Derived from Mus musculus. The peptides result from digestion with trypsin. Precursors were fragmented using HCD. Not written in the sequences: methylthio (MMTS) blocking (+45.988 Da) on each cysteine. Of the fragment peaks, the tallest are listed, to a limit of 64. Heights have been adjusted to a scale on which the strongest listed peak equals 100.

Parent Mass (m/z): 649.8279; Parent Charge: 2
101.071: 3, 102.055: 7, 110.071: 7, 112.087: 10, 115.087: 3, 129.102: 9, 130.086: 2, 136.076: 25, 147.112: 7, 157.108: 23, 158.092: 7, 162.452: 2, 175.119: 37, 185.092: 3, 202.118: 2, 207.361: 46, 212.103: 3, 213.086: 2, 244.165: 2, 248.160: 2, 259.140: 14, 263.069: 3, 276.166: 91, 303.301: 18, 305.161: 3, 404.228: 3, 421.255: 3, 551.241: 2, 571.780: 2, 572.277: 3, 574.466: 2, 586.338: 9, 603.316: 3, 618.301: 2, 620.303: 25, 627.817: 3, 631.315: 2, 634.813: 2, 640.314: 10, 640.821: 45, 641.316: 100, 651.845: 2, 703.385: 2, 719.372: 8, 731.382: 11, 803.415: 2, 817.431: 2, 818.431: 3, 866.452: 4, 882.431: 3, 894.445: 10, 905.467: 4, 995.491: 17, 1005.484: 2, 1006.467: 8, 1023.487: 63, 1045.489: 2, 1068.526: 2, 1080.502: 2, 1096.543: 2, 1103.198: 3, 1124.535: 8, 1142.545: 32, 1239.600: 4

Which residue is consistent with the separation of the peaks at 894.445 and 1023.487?
Spacing 129.042 -> glutamate (E), residue mass 129.043.

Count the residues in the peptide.
It has 10 residues.

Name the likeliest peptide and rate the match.
RPYNSIYETR
ID confidence: 99%

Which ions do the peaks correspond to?
imm. E at 102.055; imm. R-NH3 at 112.087; imm. Y at 136.076; y1-H2O at 157.108; y1-NH3 at 158.092; y1 at 175.119; y2-NH3 at 259.140; y2 at 276.166; y4-NH3 at 551.241; y9++ at 571.780; y9++ isotope at 572.277; b5 at 618.301; parent-H2O++ at 640.821; parent-NH3++ at 641.316; a6 at 703.385; b6 at 731.382; a7 at 866.452; y7 at 882.431; b7 at 894.445; a8 at 995.491; b8-H2O at 1005.484; b8-NH3 at 1006.467; b8 at 1023.487; y8 at 1045.489; a9 at 1096.543; b9 at 1124.535; y9 at 1142.545